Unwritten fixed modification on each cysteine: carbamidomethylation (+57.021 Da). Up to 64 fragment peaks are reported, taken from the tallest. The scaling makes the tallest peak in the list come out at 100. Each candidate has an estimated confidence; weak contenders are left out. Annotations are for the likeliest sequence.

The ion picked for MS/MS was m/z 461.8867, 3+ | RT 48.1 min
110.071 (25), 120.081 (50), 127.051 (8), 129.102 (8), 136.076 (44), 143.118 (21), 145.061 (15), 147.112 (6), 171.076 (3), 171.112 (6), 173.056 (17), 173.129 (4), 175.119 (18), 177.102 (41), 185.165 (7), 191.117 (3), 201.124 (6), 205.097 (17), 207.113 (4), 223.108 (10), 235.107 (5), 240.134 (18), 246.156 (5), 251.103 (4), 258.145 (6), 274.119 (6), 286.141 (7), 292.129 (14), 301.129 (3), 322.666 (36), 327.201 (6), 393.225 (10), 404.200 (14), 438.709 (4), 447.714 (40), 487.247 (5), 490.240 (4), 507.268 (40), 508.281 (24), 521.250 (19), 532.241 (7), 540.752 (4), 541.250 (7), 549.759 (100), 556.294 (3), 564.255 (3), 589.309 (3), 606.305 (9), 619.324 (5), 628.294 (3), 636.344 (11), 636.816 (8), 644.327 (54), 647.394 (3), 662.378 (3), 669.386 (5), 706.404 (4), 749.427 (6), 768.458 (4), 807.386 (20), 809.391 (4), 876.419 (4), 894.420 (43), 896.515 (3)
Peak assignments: 549.759 is y9++, 644.327 is y5+, 120.081 is imm F, 136.076 is imm Y, 894.420 is y7+, 177.102 is internal GF-CO, 507.268 is y4+, 447.714 is y7++, 322.666 is y5++, 110.071 is imm H, 143.118 is internal GL-CO, 807.386 is y6+, 521.250 is y8++, 175.119 is y1+, 173.056 is b2+, 205.097 is internal GF, 145.061 is a2+, 292.129 is internal GFS, 404.200 is y6++, 393.225 is y3+, 223.108 is internal SY-CO, 606.305 is y10++, 286.141 is b3+, 541.250 is y9-NH3++, 258.145 is a3+, 171.112 is internal GL, 274.119 is internal GFS-H2O, 246.156 is y2+, 235.107 is internal FS, 251.103 is internal SY, 490.240 is y4-NH3+, 540.752 is y9-H2O++, 207.113 is internal FS-CO, 438.709 is y7-H2O++, 876.419 is y7-H2O+, 301.129 is internal YH
Best match: DGLGFSYHNFAR (confidence 0.99)
Modifications: none | Formula: C63H86N18O18 | Precursor mass error: +1.1 ppm | Bond coverage: 10 of 11 | Protein: C-type mannose receptor 2 (Mrc2, Q64449) | Peptide ends: one end was not made by the enzyme

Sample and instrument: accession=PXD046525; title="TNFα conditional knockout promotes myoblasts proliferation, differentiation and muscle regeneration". Derived from Mus musculus. Experimental condition: material: primary myoblasts; genotype: floxed control (Tnf flox); time: 2 days differentiation; extract: cytoplasmic protein fraction. Digestion protease: trypsin. Instrument: Orbitrap Exploris 480; fragmentation: HCD.